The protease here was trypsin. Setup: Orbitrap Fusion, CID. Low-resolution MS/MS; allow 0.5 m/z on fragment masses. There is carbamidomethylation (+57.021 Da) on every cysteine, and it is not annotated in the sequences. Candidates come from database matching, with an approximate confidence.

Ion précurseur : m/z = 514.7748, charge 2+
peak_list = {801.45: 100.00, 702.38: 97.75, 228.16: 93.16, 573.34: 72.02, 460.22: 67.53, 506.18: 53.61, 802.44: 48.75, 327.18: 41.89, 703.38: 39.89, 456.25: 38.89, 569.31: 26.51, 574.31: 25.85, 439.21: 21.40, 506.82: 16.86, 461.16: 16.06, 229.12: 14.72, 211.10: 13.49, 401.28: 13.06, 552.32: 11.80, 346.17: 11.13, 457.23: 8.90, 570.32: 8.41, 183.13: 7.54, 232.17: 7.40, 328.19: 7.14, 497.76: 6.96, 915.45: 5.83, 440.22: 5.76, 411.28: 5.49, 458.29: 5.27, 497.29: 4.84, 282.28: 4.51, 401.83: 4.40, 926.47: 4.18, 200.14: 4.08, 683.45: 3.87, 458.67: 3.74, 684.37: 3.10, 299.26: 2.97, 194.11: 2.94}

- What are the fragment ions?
  232.17: y2+ | 346.17: y3+ | 460.22: y4+ | 573.34: y5+ | 702.38: y6+ | 801.45: y7+ | 401.28: y7++ | 915.45: y8+ | 228.16: b2+ | 327.18: b3+ | 456.25: b4+ | 569.31: b5+ | 683.45: b6+ | 211.10: b2-NH3+ | 439.21: b4-NH3+ | 552.32: b5-NH3+ | 200.14: a2+ | 299.26: a3+ | 506.18: parent-H2O++ | 440.22: b4-NH3+ 13C | 457.23: b4+ 13C | 461.16: y4+ 13C | 570.32: b5+ 13C | 574.31: y5+ 13C | 703.38: y6+ 13C | 802.44: y7+ 13C

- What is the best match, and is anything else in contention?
  LNVEINNGR (very high)

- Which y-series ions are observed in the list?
  y2, y3, y4, y5, y6, y7 and y8.